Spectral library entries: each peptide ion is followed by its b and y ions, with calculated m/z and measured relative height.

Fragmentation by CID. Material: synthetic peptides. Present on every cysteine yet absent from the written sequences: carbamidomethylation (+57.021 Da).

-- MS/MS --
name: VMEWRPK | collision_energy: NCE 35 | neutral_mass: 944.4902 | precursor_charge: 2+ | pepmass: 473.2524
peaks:
147.1128;0.003 <y1>
231.1162;0.198 <b2>
244.1656;0.051 <y2>
293.6766;0.007 <y4++>
351.6732;0.003 <b5++>
358.1979;0.100 <y5++>
360.1588;0.073 <b3>
400.1996;0.102 <b6++>
400.2667;0.102 <y3>
423.7182;0.521 <y6++>
546.2381;0.013 <b4>
586.3460;0.430 <y4>
702.3392;0.097 <b5>
715.3886;1.000 <y5>
799.3920;0.004 <b6>
846.4291;0.116 <y6>

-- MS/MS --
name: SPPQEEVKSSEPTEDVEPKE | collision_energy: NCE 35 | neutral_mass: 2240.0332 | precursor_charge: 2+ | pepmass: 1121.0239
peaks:
373.2082;0.300 <y3>
410.2034;0.019 <b4>
502.2508;0.044 <y4>
535.2617;0.004 <b10++>
539.2460;0.049 <b5>
599.7830;0.001 <b11++>
601.3192;0.159 <y5>
630.2855;0.002 <y11++>
648.3093;0.002 <b12++>
668.2886;0.090 <b6>
673.8015;0.002 <y12++>
716.3461;0.128 <y6>
763.3545;0.014 <b14++>
767.3570;0.294 <b7>
787.3832;0.002 <y14++>
820.8679;0.018 <b15++>
845.3887;0.040 <y7>
870.4022;0.014 <b16++>
895.4520;0.143 <b8>
916.4258;0.028 <y16++>
934.9235;0.053 <b17++>
946.4364;0.062 <y8>
980.4551;0.007 <y17++>
982.4840;0.087 <b9>
983.4498;0.073 <b18++>
1028.9814;1.000 <y18++>
1043.4891;0.746 <y9>
1047.4973;0.113 <b19++>
1069.5160;0.128 <b10>
1077.5078;0.202 <y19++>
1172.5317;0.101 <y10>
1198.5586;0.509 <b11>
1259.5637;0.204 <y11>
1295.6113;0.014 <b12>
1346.5958;0.531 <y12>
1396.6591;0.024 <b13>
1474.6908;0.312 <y13>
1525.7017;0.123 <b14>
1573.7592;0.137 <y14>
1640.7286;0.219 <b15>
1702.8018;0.061 <y15>
1739.7970;0.142 <b16>
1831.8444;0.031 <y16>
1868.8396;0.640 <b17>
1959.9030;0.056 <y17>
1965.8923;0.002 <b18>

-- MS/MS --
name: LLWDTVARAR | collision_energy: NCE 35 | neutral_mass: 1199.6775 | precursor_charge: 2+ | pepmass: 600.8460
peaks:
175.1190;0.036 <y1>
227.1754;0.051 <b2>
246.1561;0.041 <y2>
286.6850;0.017 <y5++>
337.2088;1.000 <y6++>
394.7223;0.070 <y7++>
402.2572;0.027 <y3>
413.2547;0.041 <b3>
473.2943;0.068 <y4>
478.2716;0.012 <b8++>
487.7620;0.292 <y8++>
528.2817;0.098 <b4>
544.3040;0.145 <y9++>
572.3627;0.082 <y5>
629.3293;0.026 <b5>
673.4104;0.217 <y6>
728.3978;0.047 <b6>
788.4373;0.061 <y7>
799.4349;0.008 <b7>
955.5359;0.083 <b8>
974.5167;0.047 <y8>
1026.5731;0.122 <b9>
1087.6007;0.002 <y9>

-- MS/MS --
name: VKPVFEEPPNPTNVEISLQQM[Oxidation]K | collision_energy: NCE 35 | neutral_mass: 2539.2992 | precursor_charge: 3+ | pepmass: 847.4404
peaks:
286.1837;0.004 <b5++>
294.1482;0.036 <y2>
325.2234;0.022 <b3>
350.7050;0.005 <b6++>
375.6944;0.004 <y6++>
415.2263;0.013 <b7++>
422.2068;0.088 <y3>
424.2918;0.021 <b4>
432.2364;0.018 <y7++>
512.2791;0.015 <b9++>
546.2919;0.017 <y9++>
550.2654;0.154 <y4>
569.3006;0.049 <b10++>
571.3602;0.083 <b5>
603.3134;0.067 <y10++>
663.3494;0.183 <y5>
668.3508;0.105 <b12++>
700.4028;0.074 <b6>
725.3723;0.221 <b13++>
750.3815;0.605 <y6>
759.3851;0.038 <y13++>
774.9065;0.500 <b14++>
807.9114;0.065 <y14++>
829.4454;1.000 <b7>
839.4278;0.075 <b15++>
856.4378;0.341 <y15++>
863.4655;0.357 <y7>
895.9698;0.357 <b16++>
926.4982;0.032 <b8>
939.4858;0.140 <b17++>
985.4804;0.024 <y17++>
992.5081;0.584 <y8>
1023.5510;0.012 <b9>
1059.0146;0.060 <y18++>
1060.0571;0.158 <b19++>
1091.5765;0.204 <y9>
1108.5488;0.026 <y19++>
1124.0864;0.056 <b20++>
1137.5939;0.316 <b10>
1197.6041;0.072 <b21++>
1205.6195;0.173 <y10>
1221.1227;0.010 <y21++>
1234.6466;0.003 <b11>
1306.6671;0.022 <y11>
1335.6943;0.057 <b12>
1403.7198;0.054 <y12>
1449.7373;0.023 <b13>
1517.7628;0.007 <y13>
1548.8057;0.031 <b14>
1614.8156;0.005 <y14>
1677.8483;0.007 <b15>
1711.8684;0.013 <y15>
1790.9324;0.005 <b16>
1840.9109;0.002 <y16>
1991.0485;0.001 <b18>

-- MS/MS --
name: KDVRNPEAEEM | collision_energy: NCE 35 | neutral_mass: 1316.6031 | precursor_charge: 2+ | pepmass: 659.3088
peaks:
244.1292;0.037 <b2>
279.1009;0.026 <y2>
307.1745;0.002 <b5++>
343.1976;0.010 <b3>
408.1435;0.013 <y3>
420.2221;0.026 <b7++>
455.7407;0.058 <b8++>
479.1806;0.024 <y4>
499.2987;0.060 <b4>
520.2620;0.349 <b9++>
584.7833;1.000 <b10++>
595.2614;0.019 <y10++>
608.2232;0.007 <y5>
613.3416;0.144 <b5>
705.2760;0.108 <y6>
710.3944;0.018 <b6>
819.3189;0.029 <y7>
839.4370;0.205 <b7>
910.4741;0.183 <b8>
975.4200;0.031 <y8>
1039.5167;0.200 <b9>
1074.4884;0.217 <y9>
1168.5593;0.028 <b10>
1189.5154;0.123 <y10>

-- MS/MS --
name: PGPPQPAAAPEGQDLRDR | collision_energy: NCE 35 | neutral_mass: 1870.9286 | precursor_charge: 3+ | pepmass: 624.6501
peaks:
175.1190;0.005 <y1>
223.6271;0.001 <y3++>
252.1343;0.030 <b3>
280.1692;0.102 <y4++>
290.1459;0.006 <y2>
349.1870;0.010 <b4>
401.7119;0.005 <y6++>
430.2227;0.094 <y7++>
446.2470;0.001 <y3>
477.2456;0.107 <b5>
543.2703;0.069 <y9++>
559.3311;0.016 <y4>
578.7889;0.050 <y10++>
614.3074;0.031 <y11++>
645.3355;0.004 <b7>
649.8260;0.034 <y12++>
674.3580;0.002 <y5>
698.3524;0.762 <y13++>
716.3726;0.014 <b8>
762.3817;0.069 <y14++>
787.4097;0.018 <b9>
791.9023;0.005 <b16++>
802.4166;0.020 <y6>
810.9081;1.000 <y15++>
849.4157;0.157 <b17++>
859.4344;0.187 <y16++>
859.4380;0.187 <y7>
884.4625;0.006 <b10>
887.9452;0.295 <y17++>
988.4807;0.001 <y8>
1013.5051;0.024 <b11>
1070.5265;0.001 <b12>
1085.5334;0.004 <y9>
1156.5706;0.001 <y10>
1198.5851;0.001 <b13>
1313.6121;0.015 <b14>
1395.6975;0.001 <y13>
1620.8088;0.001 <y15>

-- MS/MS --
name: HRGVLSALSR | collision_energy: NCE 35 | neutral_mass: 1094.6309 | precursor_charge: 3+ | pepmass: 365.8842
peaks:
147.5873;0.086 <b2++>
175.1190;0.088 <y1>
176.0980;0.073 <b3++>
188.1212;0.044 <y3++>
223.6397;0.043 <y4++>
225.6322;0.244 <b4++>
262.1510;0.472 <y2>
267.1557;0.128 <y5++>
282.1743;0.926 <b5++>
294.1673;0.041 <b2>
323.6978;0.105 <y6++>
325.6903;0.762 <b6++>
351.1888;0.080 <b3>
361.2088;0.039 <b7++>
373.2320;0.011 <y7++>
375.2350;0.836 <y3>
417.7509;0.127 <b8++>
446.2722;0.636 <y4>
450.2572;0.465 <b4>
461.2669;0.052 <b9++>
479.7932;0.144 <y9++>
533.3042;1.000 <y5>
563.3412;0.319 <b5>
646.3882;0.057 <y6>
650.3733;0.049 <b6>
721.4104;0.086 <b7>
745.4567;0.006 <y7>
802.4781;0.007 <y8>
834.4944;0.001 <b8>

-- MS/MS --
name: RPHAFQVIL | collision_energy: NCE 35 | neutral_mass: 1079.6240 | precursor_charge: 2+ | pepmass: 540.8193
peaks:
231.6322;0.001 <b4++>
245.1860;0.065 <y2>
254.1611;0.221 <b2>
305.1664;0.001 <b5++>
344.2544;0.007 <y3>
369.1957;0.150 <b6++>
391.2201;0.009 <b3>
414.2423;0.001 <y7++>
418.7299;1.000 <b7++>
472.3130;0.010 <y4>
475.2720;0.969 <b8++>
609.3256;0.028 <b5>
619.3813;0.008 <y5>
690.4185;0.003 <y6>
737.3842;0.064 <b6>
827.4774;0.191 <y7>
836.4526;0.287 <b7>
924.5302;0.001 <y8>
949.5366;0.019 <b8>

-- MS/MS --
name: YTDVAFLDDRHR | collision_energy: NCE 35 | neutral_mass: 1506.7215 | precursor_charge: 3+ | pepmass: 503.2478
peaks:
175.1190;0.060 <y1>
234.6431;0.075 <y3++>
265.1183;0.427 <b2>
292.1566;0.315 <y4++>
312.1779;0.010 <y2>
349.6701;0.041 <y5++>
380.1452;0.139 <b3>
406.2121;0.069 <y6++>
468.2790;0.063 <y3>
479.2137;0.113 <b4>
479.7463;0.375 <y7++>
515.2649;0.625 <y8++>
550.2507;0.046 <b5>
564.7991;0.435 <y9++>
583.3059;0.027 <y4>
598.7828;0.003 <b10++>
667.3122;0.017 <b11++>
672.8364;1.000 <y11++>
697.3192;0.022 <b6>
698.3329;0.015 <y5>
811.4169;0.003 <y6>
925.4302;0.029 <b8>
1040.4572;0.005 <b9>
1196.5582;0.001 <b10>